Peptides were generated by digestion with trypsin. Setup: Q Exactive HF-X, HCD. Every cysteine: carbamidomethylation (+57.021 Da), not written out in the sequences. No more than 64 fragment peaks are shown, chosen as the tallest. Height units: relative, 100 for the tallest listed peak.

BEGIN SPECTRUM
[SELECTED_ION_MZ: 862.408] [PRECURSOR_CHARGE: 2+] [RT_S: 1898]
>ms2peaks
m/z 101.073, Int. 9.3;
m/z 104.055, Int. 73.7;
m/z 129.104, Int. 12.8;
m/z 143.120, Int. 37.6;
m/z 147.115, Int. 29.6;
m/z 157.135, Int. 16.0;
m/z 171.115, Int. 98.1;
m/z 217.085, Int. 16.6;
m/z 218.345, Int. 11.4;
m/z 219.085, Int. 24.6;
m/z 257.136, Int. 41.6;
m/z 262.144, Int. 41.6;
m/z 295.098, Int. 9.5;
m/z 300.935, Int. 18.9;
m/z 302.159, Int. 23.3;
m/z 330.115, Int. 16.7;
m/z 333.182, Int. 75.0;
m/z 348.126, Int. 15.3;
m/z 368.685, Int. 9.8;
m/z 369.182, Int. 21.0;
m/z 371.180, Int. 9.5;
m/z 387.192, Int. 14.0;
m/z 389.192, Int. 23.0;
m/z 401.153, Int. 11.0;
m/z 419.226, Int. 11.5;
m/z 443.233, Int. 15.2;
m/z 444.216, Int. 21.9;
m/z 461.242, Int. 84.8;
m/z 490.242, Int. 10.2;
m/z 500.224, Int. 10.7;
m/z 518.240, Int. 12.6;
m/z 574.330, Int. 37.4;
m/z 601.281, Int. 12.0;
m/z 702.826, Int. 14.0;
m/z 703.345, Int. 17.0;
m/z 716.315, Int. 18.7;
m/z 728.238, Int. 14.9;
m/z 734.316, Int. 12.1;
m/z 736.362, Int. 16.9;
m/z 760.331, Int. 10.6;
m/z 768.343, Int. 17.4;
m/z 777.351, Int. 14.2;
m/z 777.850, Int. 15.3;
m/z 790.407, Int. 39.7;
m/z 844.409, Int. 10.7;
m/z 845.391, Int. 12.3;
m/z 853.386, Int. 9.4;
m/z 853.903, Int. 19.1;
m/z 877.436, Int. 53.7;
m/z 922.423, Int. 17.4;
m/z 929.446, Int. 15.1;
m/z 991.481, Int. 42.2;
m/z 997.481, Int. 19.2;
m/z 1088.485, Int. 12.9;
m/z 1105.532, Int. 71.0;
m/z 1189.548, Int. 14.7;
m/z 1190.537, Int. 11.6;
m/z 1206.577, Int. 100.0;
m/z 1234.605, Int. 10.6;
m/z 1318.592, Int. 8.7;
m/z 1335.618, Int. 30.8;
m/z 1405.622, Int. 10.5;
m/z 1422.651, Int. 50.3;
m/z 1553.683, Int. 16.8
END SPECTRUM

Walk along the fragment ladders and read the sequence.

The 2+ precursor ion, m/z 862.408, has neutral mass 1722.801 Da.

y series, C-terminal residue first, counted from water plus a proton (19.018):
y1 147.115: +128.097 = K
y2 262.144: +115.029 = D
y3 333.182: +71.038 = A
y4 461.242: +128.060 = Q
y5 574.330: +113.088 = L/I
y7 790.407: +216.077 = a gap (could be D + T, or E + S, in either order)
y8 877.436: +87.029 = S
y9 991.481: +114.045 = N
y10 1105.532: +114.051 = N
y11 1206.577: +101.045 = T
y12 1335.618: +129.041 = E
y13 1422.651: +87.033 = S
y14 1553.683: +131.032 = M
From: last y ion; to: whole peptide (MH+); difference: 170.13 = a gap (residues unknown)

b series (read from the N-terminus; start 1.007, a proton):
b2 171.115: +170.108 = a gap (could be A + V, or G + L/I, in either order)
b3 302.159: +131.044 = M
b4 389.192: +87.033 = S
b5 518.240: +129.048 = E

From these steps alone: [gap 170.108]MSETNNS[gap 216.077]LQADK. L is written for L/I.

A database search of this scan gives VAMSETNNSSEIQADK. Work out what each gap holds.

VA accounts for the 170.108 gap (calc. 170.106).
SE accounts for the 216.077 gap (calc. 216.075).
The peptide's calculated mass is 1722.773 Da.

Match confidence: 99%
Ion assignments: 147.115 y1; 262.144 y2; 333.182 y3; 461.242 y4; 574.330 y5; 790.407 y7; 877.436 y8; 991.481 y9; 1105.532 y10; 1206.577 y11; 1335.618 y12; 1422.651 y13; 1553.683 y14; 777.351 y14++; 171.115 b2; 302.159 b3; 389.192 b4; 518.240 b5; 129.104 y1-H2O; 443.233 y4-H2O; 444.216 y4-NH3; 1088.485 y10-NH3; 1189.548 y11-NH3; 1318.592 y12-NH3; 1405.622 y13-NH3; 702.826 y13-H2O++; 768.343 y14-H2O++; 371.180 b4-H2O; 500.224 b5-H2O; 601.281 b6-H2O; 143.120 a2; 490.242 a5; 853.903 prec-NH3++; 217.085 int SE; 219.085 int MS; 330.115 int MSE-H2O; 348.126 int MSE; 101.073 Q immonium; 104.055 M immonium; 777.850 y14++ 13C